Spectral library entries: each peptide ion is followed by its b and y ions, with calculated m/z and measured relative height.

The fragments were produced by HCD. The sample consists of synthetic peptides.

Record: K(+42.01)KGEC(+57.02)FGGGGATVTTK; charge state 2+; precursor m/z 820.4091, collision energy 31
147.1128 23 y1+
248.1605 39 y2+
299.2078 92 b2+
349.2082 64 y3+
356.2292 10 b3+
448.2766 19 y4+
485.2718 21 b4+
510.7320 6 b10++
546.2505 5 b11++
549.3243 8 y5+
596.7744 18 b12++
620.3614 6 y6+
645.3025 7 b5+
677.3828 7 y7+
735.3563 61 y15++
791.4258 17 y9+
792.3709 20 b6+
848.4472 49 y10+
963.4353 6 b9+
995.5156 34 y11+
1155.5463 34 y12+
1192.5415 18 b12+
1284.5889 10 y13+
1291.6100 23 b13+
1341.6104 100 y14+

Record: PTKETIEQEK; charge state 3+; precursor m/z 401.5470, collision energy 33
147.1128 61 y1+
199.1077 9 b2+
276.1554 39 y2+
327.2027 9 b3+
404.2140 20 y3+
456.2453 39 b4+
502.7666 8 y8++
533.2566 100 y4+
557.2930 68 b5+
646.3406 20 y5+
670.3770 5 b6+
747.3883 17 y6+
876.4309 24 y7+
1004.5259 7 y8+

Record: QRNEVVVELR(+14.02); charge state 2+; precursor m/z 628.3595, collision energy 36
189.1346 35 y1+
285.1670 5 b2+
302.2187 100 y2+
314.1641 1 b5++
363.6983 3 b6++
399.2099 2 b3+
413.2325 2 b7++
431.2613 4 y3+
528.2525 9 b4+
530.3297 8 y4+
564.3302 3 y9++
627.3209 6 b5+
629.3981 14 y5+
726.3893 11 b6+
728.4665 11 y6+
825.4577 8 b7+
857.5091 5 y7+
954.5003 38 b8+
971.5520 17 y8+
1067.5844 6 b9+

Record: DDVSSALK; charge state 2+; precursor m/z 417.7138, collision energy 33
147.1128 63 y1+
231.0612 48 b2+
260.1969 38 y2+
331.2340 14 y3+
418.2660 45 y4+
505.2980 100 y5+
604.3665 46 y6+
719.3934 7 y7+

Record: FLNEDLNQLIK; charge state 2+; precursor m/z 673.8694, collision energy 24
147.1128 20 y1+
260.1969 11 y2+
261.1598 45 b2+
373.2809 7 y3+
375.2027 16 b3+
501.3395 5 y4+
504.2453 9 b4+
543.7931 28 y9++
600.3351 13 y10++
615.3824 17 y5+
619.2722 8 b5+
728.4665 14 y6+
732.3563 4 b6+
843.4935 33 y7+
846.3992 1 b7+
972.5360 26 y8+
974.4578 3 b8+
1086.5790 100 y9+
1199.6631 4 y10+
1200.6259 8 b10+

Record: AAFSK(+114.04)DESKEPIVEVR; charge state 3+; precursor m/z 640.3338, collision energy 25
143.0815 19 b2+
175.1190 2 y1+
274.1874 10 y2+
290.1499 6 b3+
356.7213 37 y6++
377.1819 3 b4+
403.2299 5 y3+
421.2425 3 y7++
502.2984 17 y4+
528.8060 9 y9++
539.7618 3 b9++
604.2831 25 b10++
615.3824 6 y5+
650.8408 14 y11++
652.8095 5 b11++
709.3515 3 b12++
712.4352 65 y6+
734.3468 3 b6+
771.9097 20 y12++
815.4258 82 y13++
841.4778 14 y7+
863.3893 4 b7+
888.9600 100 y14++
924.4785 9 y15++
1207.5590 8 b10+

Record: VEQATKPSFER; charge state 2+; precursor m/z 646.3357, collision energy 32
175.1190 12 y1+
229.1183 18 b2+
304.1616 2 y2+
357.1768 23 b3+
382.2085 3 y6++
428.2140 9 b4+
432.7323 2 y7++
451.2299 1 y3+
468.2509 5 y8++
529.2617 5 b5+
532.2802 27 y9++
538.2620 4 y4+
596.8015 25 y10++
635.3148 100 y5+
763.4097 24 y6+
864.4574 40 y7+
935.4945 36 y8+
1063.5531 20 y9+
1192.5957 2 y10+

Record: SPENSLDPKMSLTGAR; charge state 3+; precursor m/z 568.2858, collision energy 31
175.1190 4 y1+
185.0921 11 b2+
303.1775 3 y3+
314.1347 7 b3+
404.2252 9 y4+
428.1776 6 b4+
432.2420 13 y8++
480.7684 100 y9++
515.2096 5 b5+
517.3093 6 y5+
538.2819 2 y10++
594.8239 1 y11++
604.3413 29 y6+
628.2937 2 b6+
638.3399 6 y12++
695.3614 12 y13++
735.3818 58 y7+
743.3206 27 b7+
759.8827 15 y14++
808.4091 3 y15++
863.4767 8 y8+
960.5295 12 y9+
1075.5564 3 y10+

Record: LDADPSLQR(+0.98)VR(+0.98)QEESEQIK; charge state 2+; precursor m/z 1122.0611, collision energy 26
229.1183 3 b2+
260.1969 3 y2+
300.1554 2 b3+
388.2554 9 y3+
415.1823 10 b4+
512.2351 3 b5+
517.2980 3 y4+
599.2672 9 b6+
604.3301 14 y5+
712.3512 24 b7+
733.3727 14 y6+
840.4098 21 b8+
862.4153 16 y7+
914.9736 100 y15++
972.4871 11 y16++
990.4738 32 y8+
997.4949 7 b9+
1008.0056 3 y17++
1049.0084 6 b18++
1096.5634 20 b10+
1147.5590 29 y9+
1246.6273 21 y10+
1253.6484 3 b11+
1403.7125 11 y11+
1531.7711 7 y12+

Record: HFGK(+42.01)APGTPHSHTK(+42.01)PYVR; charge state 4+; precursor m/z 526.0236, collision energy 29
175.1190 4 y1+
256.6344 27 b4++
267.6554 4 y4++
285.1346 26 b2+
292.1530 16 b5++
340.6794 9 b6++
369.1901 3 b7++
419.7140 8 b8++
421.8913 16 y10+++
437.2507 3 y3+
455.5739 3 y11+++
471.7614 2 y7++
506.9319 36 y13+++
512.2616 63 b4+
515.2775 9 y8++
534.3035 53 y4+
580.2858 3 b11++
583.2987 77 b5+
583.8069 21 y9++
632.3333 100 y10++
682.8571 11 y11++
699.3391 5 b13++
704.4090 10 y5+
711.3679 23 y12++
737.3729 12 b7+
759.8942 84 y13++
795.4128 9 y14++
805.4567 14 y6+
942.5156 15 y7+
1029.5476 24 y8+